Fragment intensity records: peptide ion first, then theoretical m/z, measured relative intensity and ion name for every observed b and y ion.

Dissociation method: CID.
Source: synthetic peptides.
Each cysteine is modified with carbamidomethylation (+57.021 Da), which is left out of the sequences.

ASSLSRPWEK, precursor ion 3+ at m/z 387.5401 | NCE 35
147.1128[2] (y1);159.0764[12] (b2);246.1084[1] (b3);276.1554[1] (y2)
280.1474[1] (y4++);301.6665[3] (b6++);358.1979[2] (y5++);359.1925[4] (b4)
401.7140[15] (y6++);443.2325[1] (b8++);446.2245[1] (b5);458.2560[15] (y7++)
501.7720[100] (y8++);507.7538[2] (b9++);545.2880[35] (y9++);559.2875[4] (y4)
602.3256[1] (b6);802.4206[1] (y6)

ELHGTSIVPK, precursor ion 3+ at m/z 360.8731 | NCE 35
147.1128[1] (y1);190.6001[1] (b3++);228.6627[1] (y4++);269.6346[1] (b5++)
322.7025[1] (y6++);343.2340[100] (y3);369.6927[3] (b7++);380.1928[1] (b3)
419.2269[5] (b8++);419.7427[5] (y8++);437.2143[1] (b4);456.3181[62] (y4)
476.2847[2] (y9++);538.2620[1] (b5);543.3501[5] (y5);625.2940[2] (b6)
644.3978[1] (y6);738.3781[1] (b7);837.4465[1] (b8);838.4781[1] (y8)

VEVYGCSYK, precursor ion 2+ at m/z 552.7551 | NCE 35
229.1183[45] (b2);279.1230[1] (y4++);310.1761[3] (y2);328.1867[20] (b3)
389.1654[2] (y6++);397.2082[3] (y3);438.6996[8] (y7++);491.2500[9] (b4)
503.2209[3] (y8++);557.2388[1] (y4);614.2603[37] (y5);708.3021[1] (b6)
777.3236[71] (y6);795.3342[1] (b7);876.3920[100] (y7);958.3975[3] (b8)
1005.4346[5] (y8)

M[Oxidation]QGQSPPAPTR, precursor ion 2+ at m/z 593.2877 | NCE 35
175.1190[2] (y1);271.1583[1] (y5++);276.1013[16] (b2);276.1666[16] (y2)
319.6847[4] (y6++);333.1227[6] (b3);363.2007[1] (y7++);373.2194[70] (y3)
427.2299[1] (y8++);444.2565[5] (y4);455.7407[1] (y9++);461.1813[19] (b4)
519.7700[1] (y10++);541.3093[10] (y5);548.2133[41] (b5);638.3621[100] (y6)
645.2661[2] (b6);725.3940[43] (y7);742.3188[1] (b7);813.3560[41] (b8)
853.4526[9] (y8);910.4088[34] (b9);910.4741[34] (y9);1011.4564[3] (b10)
1038.5327[1] (y10)

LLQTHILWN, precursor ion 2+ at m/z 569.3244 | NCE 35
227.1754[4] (b2);297.1739[1] (b5++);319.1401[38] (y2);355.2340[2] (b3)
392.2110[1] (y6++);410.2580[1] (b7++);432.2242[6] (y3);456.2403[5] (y7++)
456.2816[5] (b4);503.2976[24] (b8++);512.7823[4] (y8++);545.3082[6] (y4)
593.3406[6] (b5);682.3671[2] (y5);706.4246[14] (b6);783.4148[7] (y6)
819.5087[100] (b7);911.4734[15] (y7);1005.5880[60] (b8);1024.5575[1] (y8)

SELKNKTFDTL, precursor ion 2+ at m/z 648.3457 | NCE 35
217.0819[21] (b2);233.1496[9] (y2);330.1660[12] (b3);348.1765[3] (y3)
350.7030[1] (b6++);401.2269[1] (b7++);419.7189[1] (y7++);458.2609[4] (b4)
474.7611[15] (b8++);483.7664[11] (y8++);495.2449[3] (y4);532.2745[61] (b9++)
540.3084[100] (y9++);572.3038[10] (b5);582.7984[24] (b10++);596.2926[10] (y5)
604.8297[2] (y10++);700.3988[13] (b6);724.3876[12] (y6);801.4465[8] (b7)
838.4305[45] (y7);948.5149[30] (b8);966.5255[20] (y8);1063.5419[19] (b9)
1079.6095[9] (y9);1164.5895[1] (b10)

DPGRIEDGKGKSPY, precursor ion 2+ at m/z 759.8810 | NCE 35
213.0870[1] (b2);270.1085[1] (b3);279.1339[2] (y2);366.1660[1] (y3)
392.1852[1] (b7++);420.6960[1] (b8++);426.2096[1] (b4);426.2165[1] (y8++)
494.2609[1] (y4);513.2542[1] (b10++);539.2936[1] (b5);551.2824[1] (y5)
577.3016[2] (b11++);620.8177[2] (b12++);653.8411[1] (y12++);668.3362[6] (b6)
669.3441[5] (b13++);679.3774[1] (y6);702.3675[100] (y13++);736.3988[7] (y7)
783.3632[4] (b7);840.3846[1] (b8);851.4258[1] (y8);968.4796[1] (b9)
980.4683[1] (y9);1025.5011[1] (b10);1093.5524[1] (y10);1153.5961[1] (b11)
1240.6281[1] (b12);1249.6536[1] (y11)

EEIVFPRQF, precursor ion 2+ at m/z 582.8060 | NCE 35
166.0863[3] (y1);259.0925[7] (b2);274.1530[1] (y4++);294.1448[1] (y2)
347.6872[2] (y5++);372.1765[13] (b3);397.2214[2] (y6++);436.2372[1] (b7++)
450.2459[3] (y3);471.2449[18] (b4);518.2847[1] (y8++);547.2987[100] (y4)
618.3134[16] (b5);694.3671[96] (y5);715.3661[2] (b6);793.4355[25] (y6)
871.4672[2] (b7);906.5196[9] (y7);999.5258[16] (b8)

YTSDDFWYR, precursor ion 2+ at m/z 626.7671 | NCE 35
175.1190[1] (y1);265.1183[22] (b2);336.1686[1] (y4++);338.1823[11] (y2)
352.1503[1] (b3);451.1956[1] (y6++);467.1772[4] (b4);494.7116[2] (y7++)
524.2616[17] (y3);545.2354[3] (y8++);582.2042[7] (b5);671.3300[15] (y4)
729.2726[3] (b6);786.3569[10] (y5);901.3839[11] (y6);915.3519[4] (b7)
988.4159[100] (y7);1078.4153[2] (b8);1089.4636[8] (y8)

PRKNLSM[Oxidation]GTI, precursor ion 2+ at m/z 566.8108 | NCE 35
233.1496[3] (y2);254.1611[11] (b2);290.1711[2] (y3);305.1952[1] (b5++)
348.7112[1] (b6++);382.2561[9] (b3);422.2289[18] (b7++);437.2065[4] (y4)
440.2339[1] (y8++);450.7396[14] (b8++);496.2990[10] (b4);501.2635[100] (b9++)
518.2844[3] (y9++);524.2385[10] (y5);609.3831[29] (b5);637.3225[3] (y6)
696.4152[11] (b6);751.3655[2] (y7);843.4506[9] (b7);879.4604[7] (y8)
900.4720[4] (b8);1001.5197[1] (b9);1035.5615[1] (y9)

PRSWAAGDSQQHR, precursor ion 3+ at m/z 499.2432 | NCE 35
156.5926[2] (y2++);171.1002[1] (b3++);175.1190[20] (y1);220.6219[1] (y3++)
254.1611[8] (b2);264.1399[7] (b4++);284.6512[5] (y4++);299.6584[9] (b5++)
312.1779[36] (y2);328.1672[100] (y5++);335.1770[9] (b6++);341.1932[8] (b3)
363.6877[6] (b7++);385.6806[14] (y6++);414.1914[43] (y7++);421.2012[35] (b8++)
440.2365[60] (y3);449.7099[29] (y8++);464.7172[21] (b9++);485.2285[9] (y9++)
527.2725[17] (b4);528.7465[10] (b10++);568.2950[30] (y4);578.2681[6] (y10++)
592.7758[10] (b11++);598.3096[49] (b5);621.7842[12] (y11++);655.3270[39] (y5)
661.3052[52] (b12++);669.3467[42] (b6);699.8347[3] (y12++);726.3682[16] (b7)
770.3540[14] (y6);827.3754[25] (y7);841.3951[61] (b8);898.4126[6] (y8)
928.4272[5] (b9);969.4497[1] (y9);1056.4857[3] (b10);1184.5443[4] (b11)
1242.5610[1] (y11)